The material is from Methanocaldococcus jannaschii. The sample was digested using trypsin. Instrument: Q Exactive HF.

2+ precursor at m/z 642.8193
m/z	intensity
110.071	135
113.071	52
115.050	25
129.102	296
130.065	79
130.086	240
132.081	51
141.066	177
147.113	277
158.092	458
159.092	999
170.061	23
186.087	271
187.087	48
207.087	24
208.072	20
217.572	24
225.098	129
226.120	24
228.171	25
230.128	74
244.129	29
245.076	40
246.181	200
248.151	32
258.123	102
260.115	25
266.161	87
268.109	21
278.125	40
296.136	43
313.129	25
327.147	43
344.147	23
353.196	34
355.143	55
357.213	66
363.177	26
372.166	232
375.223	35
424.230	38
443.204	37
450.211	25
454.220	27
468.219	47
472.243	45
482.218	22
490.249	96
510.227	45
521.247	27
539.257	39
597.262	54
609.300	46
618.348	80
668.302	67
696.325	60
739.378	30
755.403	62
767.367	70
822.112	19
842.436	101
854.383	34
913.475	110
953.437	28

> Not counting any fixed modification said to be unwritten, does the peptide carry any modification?
No.

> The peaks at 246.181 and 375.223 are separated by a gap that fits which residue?
The separation is 129.042, consistent with glutamate (E) at residue mass 129.043.

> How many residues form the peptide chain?
The peptide has 11 residues.

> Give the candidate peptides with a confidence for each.
NAWASHKDEVK
Match probability: 99%

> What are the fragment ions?
110.071  H immonium
129.102  y_1-H2O+
130.086  y_1-NH3+
147.113  y_1+
158.092  a_2+
159.092  W immonium
186.087  b_2+
207.087  internal SH-H2O
225.098  internal SH
228.171  y_2-H2O+
230.128  internal AW-CO
244.129  internal KD
245.076  internal DE
246.181  y_2+
258.123  internal AW
266.161  internal HK
278.125  internal ASH-H2O
296.136  internal ASH
344.147  internal DEV
355.143  b_3-NH3+
357.213  y_3-H2O+
372.166  b_3+
375.223  y_3+
424.230  internal ASHK
443.204  b_4+
468.219  internal SHKD
472.243  y_4-H2O+
482.218  internal WASH
490.249  y_4+
510.227  internal HKDE
618.348  y_5+
755.403  y_6+
842.436  y_7+
913.475  y_8+